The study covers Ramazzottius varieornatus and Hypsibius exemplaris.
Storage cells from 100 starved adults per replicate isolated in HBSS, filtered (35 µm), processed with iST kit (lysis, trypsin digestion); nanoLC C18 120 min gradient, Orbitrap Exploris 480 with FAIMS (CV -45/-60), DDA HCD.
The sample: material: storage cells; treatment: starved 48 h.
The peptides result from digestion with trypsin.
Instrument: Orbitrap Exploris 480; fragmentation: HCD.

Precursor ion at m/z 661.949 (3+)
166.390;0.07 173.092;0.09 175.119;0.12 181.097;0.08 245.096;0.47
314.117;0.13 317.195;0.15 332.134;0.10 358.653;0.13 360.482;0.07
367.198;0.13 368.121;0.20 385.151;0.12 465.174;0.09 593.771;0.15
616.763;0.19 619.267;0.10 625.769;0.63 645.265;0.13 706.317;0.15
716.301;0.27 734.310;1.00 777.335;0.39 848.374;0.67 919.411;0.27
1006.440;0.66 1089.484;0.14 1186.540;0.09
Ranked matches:
  HDDPPTAPM[Oxidation]SAADTEDAAR [confident, 99%]
Theoretical neutral mass: 1982.8276 Da
Share of listed intensity explained: 90%
Species: Ramazzottius varieornatus
Ions assigned: 173.092 = internal TA | 175.119 = y1 | 245.096 = internal PM[Oxidation] | 317.195 = y3 | 358.653 = b7-H2O++ | 367.198 = internal PPTA | 368.121 = b3 | 465.174 = b4 | 593.771 = y12-CH4SO++ | 616.763 = y12-H2O++ | 625.769 = y12++ | 645.265 = b6-H2O | 706.317 = a7 | 716.301 = b7-H2O | 734.310 = b7 | 777.335 = y7 | 848.374 = y8 | 919.411 = y9 | 1006.440 = y10 | 1089.484 = y11-CH4SO | 1186.540 = y12-CH4SO